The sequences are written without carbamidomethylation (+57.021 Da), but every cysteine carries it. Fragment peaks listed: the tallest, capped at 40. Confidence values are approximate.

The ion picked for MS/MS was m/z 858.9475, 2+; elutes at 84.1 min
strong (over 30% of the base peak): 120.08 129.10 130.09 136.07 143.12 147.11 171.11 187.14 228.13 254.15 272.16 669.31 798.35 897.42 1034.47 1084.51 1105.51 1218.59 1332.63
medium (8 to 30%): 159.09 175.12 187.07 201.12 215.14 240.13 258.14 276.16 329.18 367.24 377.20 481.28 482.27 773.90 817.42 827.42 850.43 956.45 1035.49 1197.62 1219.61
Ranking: {"GITINIAHVEYETEK": "near certain"}
Modified residues: none
Monoisotopic mass: 1715.8730 Da
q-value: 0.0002
Observed mass: 1715.880 Da
Matched peaks:
* 129.10 = y1-H2O
* 130.09 = y1-NH3
* 136.07 = Imm-Y
* 143.12 = a2
* 147.11 = y1
* 171.11 = b2
* 187.14 = internal IT-CO
* 215.14 = internal IT
* 228.13 = internal IN
* 254.15 = b3-H2O
* 258.14 = y2-H2O
* 272.16 = b3
* 276.16 = y2
* 329.18 = internal TIN
* 367.24 = b4-H2O
* 377.20 = y3
* 481.28 = b5-H2O
* 669.31 = y5
* 798.35 = y6
* 850.43 = precursor-NH3^2
* 897.42 = y7
* 1034.47 = y8
* 1105.51 = y9
* 1218.59 = y10
* 1332.63 = y11

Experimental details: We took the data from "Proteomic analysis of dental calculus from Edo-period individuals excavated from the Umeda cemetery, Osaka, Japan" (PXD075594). Sample details: organism: Homo sapiens; material: dental calculus (archaeological). The protease used was trypsin. Instrument = Q Exactive Plus; fragmentation = HCD.